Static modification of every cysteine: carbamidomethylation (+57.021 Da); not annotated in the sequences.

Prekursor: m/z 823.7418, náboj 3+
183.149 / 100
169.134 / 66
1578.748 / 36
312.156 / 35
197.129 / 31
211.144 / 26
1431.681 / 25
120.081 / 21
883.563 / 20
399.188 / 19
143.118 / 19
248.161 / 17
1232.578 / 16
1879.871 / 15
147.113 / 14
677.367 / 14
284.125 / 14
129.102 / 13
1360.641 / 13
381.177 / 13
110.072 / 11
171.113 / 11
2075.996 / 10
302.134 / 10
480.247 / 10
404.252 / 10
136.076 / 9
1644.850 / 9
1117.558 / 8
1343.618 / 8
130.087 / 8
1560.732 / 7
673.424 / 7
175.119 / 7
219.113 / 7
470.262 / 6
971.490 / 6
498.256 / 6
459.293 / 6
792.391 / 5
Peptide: GLDPNFHCQETGETPLTIAAGLK
Confidence: 60%
Fragment ions: {"immonium H": 110.07, "immonium F": 120.08, "y1-18": 129.10, "y1-17": 130.09, "a2": 143.12, "y1": 147.11, "b2": 171.11, "y5": 459.29, "y7": 673.42, "y9": 883.56}

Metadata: The study covers Spodoptera frugiperda and Trichoplusia ni. The sample: strain: Sf21; material: cells; extract: tryptic peptides, high pH reversed-phase prefractionated; method: MaxQuant Andromeda peak list, HCD FTMS. Proteolytic enzyme: trypsin. Processing: isotope clusters collapsed and converted to charge 1; other peaks left as measured.